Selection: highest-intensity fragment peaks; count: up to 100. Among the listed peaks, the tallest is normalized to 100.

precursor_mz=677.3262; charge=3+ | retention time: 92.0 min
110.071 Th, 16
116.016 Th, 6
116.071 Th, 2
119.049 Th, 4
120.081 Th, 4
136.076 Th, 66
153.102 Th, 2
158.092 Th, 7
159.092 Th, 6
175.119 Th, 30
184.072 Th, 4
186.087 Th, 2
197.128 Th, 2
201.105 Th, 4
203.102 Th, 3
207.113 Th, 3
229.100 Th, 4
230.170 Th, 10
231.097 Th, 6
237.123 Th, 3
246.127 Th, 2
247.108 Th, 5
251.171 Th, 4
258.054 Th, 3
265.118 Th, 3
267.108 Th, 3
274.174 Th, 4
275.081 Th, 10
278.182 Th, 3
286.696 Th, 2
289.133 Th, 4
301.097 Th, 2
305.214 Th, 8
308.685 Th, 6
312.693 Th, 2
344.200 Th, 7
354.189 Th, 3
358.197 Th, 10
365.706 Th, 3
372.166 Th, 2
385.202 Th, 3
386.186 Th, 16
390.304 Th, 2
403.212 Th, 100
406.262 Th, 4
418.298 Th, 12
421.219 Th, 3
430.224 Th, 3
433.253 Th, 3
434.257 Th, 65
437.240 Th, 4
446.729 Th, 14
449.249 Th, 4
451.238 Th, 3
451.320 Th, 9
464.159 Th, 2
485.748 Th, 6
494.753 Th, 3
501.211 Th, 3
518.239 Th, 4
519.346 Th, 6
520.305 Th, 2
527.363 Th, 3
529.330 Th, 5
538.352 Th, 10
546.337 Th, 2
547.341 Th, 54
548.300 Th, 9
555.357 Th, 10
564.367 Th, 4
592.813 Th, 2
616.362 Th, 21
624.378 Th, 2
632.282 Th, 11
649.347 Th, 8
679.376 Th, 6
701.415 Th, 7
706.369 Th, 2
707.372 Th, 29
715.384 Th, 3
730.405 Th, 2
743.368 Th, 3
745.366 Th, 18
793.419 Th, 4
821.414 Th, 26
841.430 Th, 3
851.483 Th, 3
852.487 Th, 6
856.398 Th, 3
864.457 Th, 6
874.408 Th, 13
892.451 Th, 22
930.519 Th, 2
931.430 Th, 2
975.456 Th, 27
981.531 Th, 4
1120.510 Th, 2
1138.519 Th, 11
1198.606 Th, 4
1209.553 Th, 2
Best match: (tmtpro)-EIC(cam)NAYTELNDPMR, probability 99%
PTMs: a TMTpro tag on the N-terminus and carbamidomethylation on C3; Chemical formula: C79[13C]7H137N21[15N]2O29S2; Calculated monoisotopic mass: 2028.9570 Da; Share of listed intensity explained: 66%; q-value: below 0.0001; Protein: Lysine--tRNA ligase (KARS1, Q15046); Species: Homo sapiens; Neutral mass: 2028.957 Da; Residues whose order the peaks leave open: P12-M13
Peaks accounted for: 175.119 -> y1 +R; 403.212 -> y3 +PM; 518.239 -> y4 +D; 632.282 -> y5 +N; 745.366 -> y6 +L; 874.408 -> y7 +E; 975.456 -> y8 +T; 1138.519 -> y9 +Y; 1209.553 -> y10 +A; 434.257 -> b1 +(tmtpro)-E; 547.341 -> b2 +I; 707.372 -> b3 +C(cam); 821.414 -> b4 +N; 892.451 -> b5 +A; 158.092 -> y1-NH3; 289.133 -> y2-NH3; 385.202 -> y3-H2O; 386.186 -> y3-NH3; 501.211 -> y4-NH3; 856.398 -> y7-H2O; 1120.510 -> y9-H2O; 529.330 -> b2-H2O; 406.262 -> a1; 519.346 -> a2; 679.376 -> a3; 793.419 -> a4; 864.457 -> a5; 186.087 -> internal NA; 201.105 -> internal PM-CO; 203.102 -> internal TE-CO; 229.100 -> internal PM; 231.097 -> internal TE; 237.123 -> internal YT-CO; 247.108 -> internal YT-H2O; 265.118 -> internal YT; 275.081 -> internal C(cam)N; 136.076 -> immonium Y; 305.214 -> whole tag

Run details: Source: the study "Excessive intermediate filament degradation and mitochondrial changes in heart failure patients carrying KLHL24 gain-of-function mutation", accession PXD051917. The biological material was derived from Homo sapiens. The digesting enzyme was trypsin. The mass spectrometer used was Orbitrap Exploris 480, with HCD as the fragmentation method.